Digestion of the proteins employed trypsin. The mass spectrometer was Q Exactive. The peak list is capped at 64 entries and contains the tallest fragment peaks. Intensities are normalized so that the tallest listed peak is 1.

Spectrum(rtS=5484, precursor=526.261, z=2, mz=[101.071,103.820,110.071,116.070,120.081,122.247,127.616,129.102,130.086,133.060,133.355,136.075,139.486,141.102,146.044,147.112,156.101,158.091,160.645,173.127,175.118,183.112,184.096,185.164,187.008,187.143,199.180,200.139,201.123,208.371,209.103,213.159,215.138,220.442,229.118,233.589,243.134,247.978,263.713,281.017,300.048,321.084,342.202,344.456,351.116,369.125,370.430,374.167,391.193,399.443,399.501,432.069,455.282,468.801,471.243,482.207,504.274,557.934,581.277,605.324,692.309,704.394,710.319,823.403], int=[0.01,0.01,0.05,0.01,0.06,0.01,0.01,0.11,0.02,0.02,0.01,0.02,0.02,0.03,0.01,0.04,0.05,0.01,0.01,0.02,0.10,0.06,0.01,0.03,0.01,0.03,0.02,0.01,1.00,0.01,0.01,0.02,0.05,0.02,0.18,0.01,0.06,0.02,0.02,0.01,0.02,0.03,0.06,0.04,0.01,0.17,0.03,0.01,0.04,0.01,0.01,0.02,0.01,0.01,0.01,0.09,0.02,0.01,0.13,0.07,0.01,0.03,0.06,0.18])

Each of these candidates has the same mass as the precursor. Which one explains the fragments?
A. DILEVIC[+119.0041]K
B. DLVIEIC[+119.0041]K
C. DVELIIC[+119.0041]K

A.

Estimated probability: 90%
Peaks accounted for:
147.112  y1
369.125  y2
482.207  y3
581.277  y4
710.319  y5
823.403  y6
229.118  b2
342.202  b3
471.243  b4
129.102  y1-H2O
130.086  y1-NH3
351.116  y2-H2O
692.309  y5-H2O
201.123  a2
185.164  int VI-CO
213.159  int VI
215.138  int LE-CO
243.134  int LE
455.282  int ILEV